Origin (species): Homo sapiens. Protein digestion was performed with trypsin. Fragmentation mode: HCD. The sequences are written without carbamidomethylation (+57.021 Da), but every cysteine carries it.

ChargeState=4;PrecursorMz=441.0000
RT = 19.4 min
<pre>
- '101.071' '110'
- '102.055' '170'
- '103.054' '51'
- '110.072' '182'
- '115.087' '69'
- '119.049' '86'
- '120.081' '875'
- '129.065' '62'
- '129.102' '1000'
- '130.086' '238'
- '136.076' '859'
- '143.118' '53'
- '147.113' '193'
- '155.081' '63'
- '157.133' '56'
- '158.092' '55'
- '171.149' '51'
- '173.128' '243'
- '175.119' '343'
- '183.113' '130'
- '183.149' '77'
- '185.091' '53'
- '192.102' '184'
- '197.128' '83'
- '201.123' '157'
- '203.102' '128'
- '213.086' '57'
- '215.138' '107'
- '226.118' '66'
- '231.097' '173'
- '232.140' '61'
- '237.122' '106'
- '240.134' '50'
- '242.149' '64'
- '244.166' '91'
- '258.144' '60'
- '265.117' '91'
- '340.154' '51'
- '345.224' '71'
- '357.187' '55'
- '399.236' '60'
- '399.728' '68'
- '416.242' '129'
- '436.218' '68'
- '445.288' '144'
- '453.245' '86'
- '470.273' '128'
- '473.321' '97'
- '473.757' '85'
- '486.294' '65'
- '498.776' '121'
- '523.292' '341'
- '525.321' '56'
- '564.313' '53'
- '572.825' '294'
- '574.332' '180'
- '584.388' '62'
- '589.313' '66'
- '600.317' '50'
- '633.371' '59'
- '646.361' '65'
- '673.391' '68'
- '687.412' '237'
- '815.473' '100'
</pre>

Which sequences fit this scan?
KNNLFVVDRSDKLGR
How sure: 99%

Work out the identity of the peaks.
immonium F at 120.081, y1 at 175.119, y9++ at 523.292, y10++ at 572.825, y7++ at 416.242, b4 at 470.273, b7 at 815.473, y4 at 473.321, b4-NH3 at 453.245, y8++ at 473.757, y3 at 345.224, b7-NH3++ at 399.728, b2-NH3 at 226.118, y11++ at 646.361, y2 at 232.140, b7-H2O++ at 399.236, b3 at 357.187, y1-NH3 at 158.092, y10-NH3++ at 564.313, b5-NH3 at 600.317

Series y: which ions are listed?
y1, y2, y3, y4, y7, y8, y9, y10 and y11.